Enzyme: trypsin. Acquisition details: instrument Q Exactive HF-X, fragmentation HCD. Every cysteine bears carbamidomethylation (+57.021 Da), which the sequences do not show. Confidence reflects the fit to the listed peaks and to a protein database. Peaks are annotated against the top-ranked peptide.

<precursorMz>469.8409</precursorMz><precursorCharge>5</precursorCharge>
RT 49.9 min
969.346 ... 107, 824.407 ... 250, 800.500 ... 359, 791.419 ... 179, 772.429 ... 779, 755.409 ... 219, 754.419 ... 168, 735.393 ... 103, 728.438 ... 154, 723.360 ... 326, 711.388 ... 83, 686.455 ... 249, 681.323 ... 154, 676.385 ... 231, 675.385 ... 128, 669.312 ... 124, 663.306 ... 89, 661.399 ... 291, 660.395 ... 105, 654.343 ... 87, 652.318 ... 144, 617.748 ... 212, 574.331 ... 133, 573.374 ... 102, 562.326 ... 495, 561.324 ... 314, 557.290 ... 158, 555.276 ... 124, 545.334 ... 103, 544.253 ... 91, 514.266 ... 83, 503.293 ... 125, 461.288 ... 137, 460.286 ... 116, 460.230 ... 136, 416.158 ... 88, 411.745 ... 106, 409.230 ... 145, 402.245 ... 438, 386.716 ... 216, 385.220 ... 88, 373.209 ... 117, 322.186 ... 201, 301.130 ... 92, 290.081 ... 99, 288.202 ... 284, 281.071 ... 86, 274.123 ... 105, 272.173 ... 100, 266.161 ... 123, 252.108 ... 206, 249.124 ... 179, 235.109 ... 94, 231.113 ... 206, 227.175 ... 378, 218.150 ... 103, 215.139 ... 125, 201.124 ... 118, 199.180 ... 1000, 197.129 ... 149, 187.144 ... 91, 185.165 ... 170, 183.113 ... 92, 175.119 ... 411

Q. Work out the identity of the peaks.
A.
175.12 y1
288.20 y2
402.25 y3
503.29 y4
574.33 y5
772.43 y7
386.72 y7++
669.31 y16+++
227.18 b2
385.22 y3-NH3
754.42 y7-H2O
755.41 y7-NH3
199.18 a2
416.16 internal HYD
544.25 internal YDHK

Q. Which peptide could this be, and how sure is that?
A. LLLCETYHYDHKPTATNLR (99%)